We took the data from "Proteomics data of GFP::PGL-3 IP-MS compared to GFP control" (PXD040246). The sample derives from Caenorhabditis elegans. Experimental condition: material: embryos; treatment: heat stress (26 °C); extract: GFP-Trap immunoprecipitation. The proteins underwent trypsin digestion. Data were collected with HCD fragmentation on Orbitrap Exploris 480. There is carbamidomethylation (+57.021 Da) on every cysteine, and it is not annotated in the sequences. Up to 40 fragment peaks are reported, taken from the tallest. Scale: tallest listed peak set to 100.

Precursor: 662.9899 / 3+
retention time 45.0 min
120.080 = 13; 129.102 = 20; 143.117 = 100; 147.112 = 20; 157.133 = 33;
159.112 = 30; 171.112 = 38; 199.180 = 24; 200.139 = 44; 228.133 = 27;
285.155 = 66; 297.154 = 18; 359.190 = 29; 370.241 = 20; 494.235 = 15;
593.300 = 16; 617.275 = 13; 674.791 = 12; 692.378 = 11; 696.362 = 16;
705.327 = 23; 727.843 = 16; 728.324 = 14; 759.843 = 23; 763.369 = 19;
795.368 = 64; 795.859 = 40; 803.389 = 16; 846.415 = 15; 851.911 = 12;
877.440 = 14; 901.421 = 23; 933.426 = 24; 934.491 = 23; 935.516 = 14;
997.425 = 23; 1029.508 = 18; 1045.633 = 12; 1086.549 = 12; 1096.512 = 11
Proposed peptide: GLNIAGLDHVVNYDM(ox)PDK
Confidence in the match: 0.99
Mods: oxidation on M15 | Elemental formula: C86H135N23O29S | Matched intensity: 57% | Cleavages seen: 10 of 17 | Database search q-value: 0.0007 | Measured neutral mass: 1985.948 Da
Interpreted peaks:
129.102 → y1-H2O
143.117 → a2
147.112 → y1
171.112 → b2
200.139 → int(LN-CO)
228.133 → int(LN)
285.155 → b3
359.190 → y3
617.275 → y10^2+
674.791 → y11^2+
727.843 → y13-CH4SO^2+
759.843 → y13^2+
763.369 → y14-CH4SO^2+
795.368 → y14^2+
851.911 → y15^2+
933.426 → y8-CH4SO
997.425 → y8
1096.512 → y9